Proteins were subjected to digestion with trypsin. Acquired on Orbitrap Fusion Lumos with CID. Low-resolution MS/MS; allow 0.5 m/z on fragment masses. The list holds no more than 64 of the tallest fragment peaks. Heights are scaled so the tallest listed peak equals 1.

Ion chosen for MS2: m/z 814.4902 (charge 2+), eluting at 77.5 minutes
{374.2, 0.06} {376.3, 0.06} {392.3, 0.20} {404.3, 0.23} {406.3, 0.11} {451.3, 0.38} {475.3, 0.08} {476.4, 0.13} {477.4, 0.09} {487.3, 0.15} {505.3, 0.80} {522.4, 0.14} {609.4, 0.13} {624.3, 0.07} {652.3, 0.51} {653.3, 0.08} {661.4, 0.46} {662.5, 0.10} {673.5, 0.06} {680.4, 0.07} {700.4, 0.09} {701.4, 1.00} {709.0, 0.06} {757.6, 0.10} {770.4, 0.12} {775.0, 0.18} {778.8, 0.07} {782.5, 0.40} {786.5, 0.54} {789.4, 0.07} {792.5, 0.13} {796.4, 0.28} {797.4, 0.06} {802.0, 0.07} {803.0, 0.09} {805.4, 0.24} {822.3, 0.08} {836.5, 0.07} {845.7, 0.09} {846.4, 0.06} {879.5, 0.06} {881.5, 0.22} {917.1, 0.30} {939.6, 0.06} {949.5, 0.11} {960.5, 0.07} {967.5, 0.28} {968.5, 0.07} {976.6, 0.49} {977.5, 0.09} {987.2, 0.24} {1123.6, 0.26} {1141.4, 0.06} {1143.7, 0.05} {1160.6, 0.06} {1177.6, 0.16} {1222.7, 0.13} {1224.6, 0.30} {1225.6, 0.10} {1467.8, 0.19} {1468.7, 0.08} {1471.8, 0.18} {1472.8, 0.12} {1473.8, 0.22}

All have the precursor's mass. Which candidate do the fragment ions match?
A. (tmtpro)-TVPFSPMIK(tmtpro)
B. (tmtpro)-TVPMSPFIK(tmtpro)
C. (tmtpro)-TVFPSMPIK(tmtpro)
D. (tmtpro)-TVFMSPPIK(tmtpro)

Answer C: (tmtpro)-TVFPSMPIK(tmtpro). The b and y ion matches total 9 for A, 8 for B, 13 for C and 11 for D.

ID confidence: near certain
Assignments: 451.3 [y1+], 661.4 [y3+], 792.5 [y4+], 879.5 [y5+], 976.6 [y6+], 1123.6 [y7+], 1222.7 [y8+], 406.3 [b1+], 505.3 [b2+], 652.3 [b3+], 836.5 [b5+], 967.5 [b6+], 1177.6 [b8+], 487.3 [b2-H2O+], 949.5 [b6-H2O+], 1160.6 [b8-NH3+], 624.3 [a3+], 805.4 [precursor-H2O++], 653.3 [b3+ 13C], 662.5 [y3+ 13C], 968.5 [b6+ 13C], 977.5 [y6+ 13C]